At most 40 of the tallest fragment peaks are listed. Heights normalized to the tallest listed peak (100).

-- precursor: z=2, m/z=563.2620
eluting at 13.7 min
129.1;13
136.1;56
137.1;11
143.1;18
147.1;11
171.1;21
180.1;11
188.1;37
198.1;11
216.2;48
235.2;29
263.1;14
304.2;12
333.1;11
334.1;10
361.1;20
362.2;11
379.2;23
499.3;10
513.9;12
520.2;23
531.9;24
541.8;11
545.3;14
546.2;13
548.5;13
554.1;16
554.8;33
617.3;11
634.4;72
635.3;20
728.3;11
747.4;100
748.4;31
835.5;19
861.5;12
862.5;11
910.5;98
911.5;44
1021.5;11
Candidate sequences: {"NTYLNSEER": "99%"}
Chemical formula: C46H72N14O19 | Precursor error: -0.3 ppm | Bond coverage: 5 of 8 | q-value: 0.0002 | Measured neutral mass: 1124.509 Da | Order not shown by the fragments: N1-T2, S6-E7, E8-R9
Fragment annotation: 136.1 (immonium Y), 188.1 (a2), 198.1 (b2-18), 216.2 (b2), 304.2 (y2), 361.1 (b3-18), 379.2 (b3), 520.2 (y4), 554.1 (prec-18(2+)), 617.3 (y5-17), 634.4 (y5), 635.3 (y5 M+1), 747.4 (y6), 748.4 (y6 M+1), 910.5 (y7), 911.5 (y7 M+1)

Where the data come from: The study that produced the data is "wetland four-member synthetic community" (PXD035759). A four-species synthetic wetland community (cellulolytic fermenter, sulfate reducer, hydrogenotrophic and acetoclastic methanogens) was grown on cellulose for 7 days, with or without daily sulfate addition, to study cross-feeding and the response to sulfate intrusion. Sample conditions: organism: Ruminiclostridium cellulolyticum + Desulfovibrio vulgaris + Methanospirillum hungatei + Methanosaeta concilii; strain: H10 + Hildenborough + JF-1 + GP6; material: cells (quad-culture cell pellet); medium: modified VM medium with 10 g/L cellulose. Proteolysis: trypsin. Spectra from LTQ Orbitrap Elite, fragmentation method HCD. Fragment masses are of low resolution, good to about 0.5 m/z.